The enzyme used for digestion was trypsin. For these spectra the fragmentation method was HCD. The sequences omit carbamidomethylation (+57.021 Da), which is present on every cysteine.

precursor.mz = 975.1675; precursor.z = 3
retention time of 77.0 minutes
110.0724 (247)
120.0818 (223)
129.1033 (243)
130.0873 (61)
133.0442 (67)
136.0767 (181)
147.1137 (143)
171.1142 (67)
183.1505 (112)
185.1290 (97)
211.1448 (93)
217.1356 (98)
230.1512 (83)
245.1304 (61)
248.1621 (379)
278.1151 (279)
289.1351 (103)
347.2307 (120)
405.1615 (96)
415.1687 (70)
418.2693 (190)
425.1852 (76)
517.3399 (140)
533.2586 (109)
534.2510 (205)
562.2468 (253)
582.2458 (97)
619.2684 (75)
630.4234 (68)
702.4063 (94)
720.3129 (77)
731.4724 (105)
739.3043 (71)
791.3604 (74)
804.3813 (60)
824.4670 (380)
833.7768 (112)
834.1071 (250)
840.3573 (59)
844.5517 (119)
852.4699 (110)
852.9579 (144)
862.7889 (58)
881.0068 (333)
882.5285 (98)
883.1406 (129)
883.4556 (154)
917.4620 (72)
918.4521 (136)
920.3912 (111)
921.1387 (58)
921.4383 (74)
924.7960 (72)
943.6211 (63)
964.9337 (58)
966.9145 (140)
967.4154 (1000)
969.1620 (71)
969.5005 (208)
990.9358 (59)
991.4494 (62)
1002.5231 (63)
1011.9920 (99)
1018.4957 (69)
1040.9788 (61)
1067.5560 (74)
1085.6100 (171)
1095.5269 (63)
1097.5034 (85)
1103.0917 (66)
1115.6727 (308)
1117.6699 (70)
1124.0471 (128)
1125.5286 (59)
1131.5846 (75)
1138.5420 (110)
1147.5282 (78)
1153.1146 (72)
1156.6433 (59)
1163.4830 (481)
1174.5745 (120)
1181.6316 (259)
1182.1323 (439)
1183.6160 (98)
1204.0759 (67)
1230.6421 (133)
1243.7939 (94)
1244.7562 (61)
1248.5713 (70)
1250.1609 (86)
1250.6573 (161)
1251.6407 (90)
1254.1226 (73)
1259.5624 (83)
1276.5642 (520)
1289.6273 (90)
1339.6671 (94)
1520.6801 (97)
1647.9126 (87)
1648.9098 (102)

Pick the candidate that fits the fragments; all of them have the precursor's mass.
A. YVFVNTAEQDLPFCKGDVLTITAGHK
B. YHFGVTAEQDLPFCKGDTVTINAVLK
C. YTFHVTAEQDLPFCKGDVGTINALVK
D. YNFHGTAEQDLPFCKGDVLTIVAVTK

YNFHGTAEQDLPFCKGDVLTIVAVTK, labeled D.

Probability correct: 99%
Peaks accounted for: 110.0724: imm. H | 120.0818: imm. F | 129.1033: y1-H2O | 130.0873: y1-NH3 | 133.0442: imm. C(cam) | 136.0767: imm. Y | 147.1137: y1 | 171.1142: internal VA | 183.1505: internal LP-CO | 211.1448: internal LP | 217.1356: internal PF-CO | 230.1512: y2-H2O | 245.1304: internal PF | 248.1621: y2 | 278.1151: b2 | 289.1351: internal CK | 347.2307: y3 | 405.1615: internal PFC | 418.2693: y4 | 425.1852: b3 | 517.3399: y5 | 533.2586: internal PFCK | 534.2510: a4 | 562.2468: b4 | 582.2458: b10^2 | 619.2684: b5 | 630.4234: y6 | 702.4063: y13^2 | 720.3129: b6 | 731.4724: y7 | 791.3604: b7 | 824.4670: y15^2 | 833.7768: y23^3 | 834.1071: y23^3 iso1 | 844.5517: y8 | 881.0068: y16^2 | 920.3912: b8 | 943.6211: y9 | 969.1620: precursor-H2O^3 | 969.5005: precursor-NH3^3 | 990.9358: b17^2 | 1115.6727: y11 | 1138.5420: b20-H2O^2 | 1147.5282: b20^2 | 1153.1146: y21^2 | 1163.4830: b10 | 1181.6316: y22^2 | 1182.1323: y22^2 iso1 | 1204.0759: b21^2 | 1248.5713: a11 | 1250.1609: y23^2 | 1250.6573: y23^2 iso1 | 1276.5642: b11 | 1520.6801: b13 | 1647.9126: y15 | 1648.9098: y15 iso1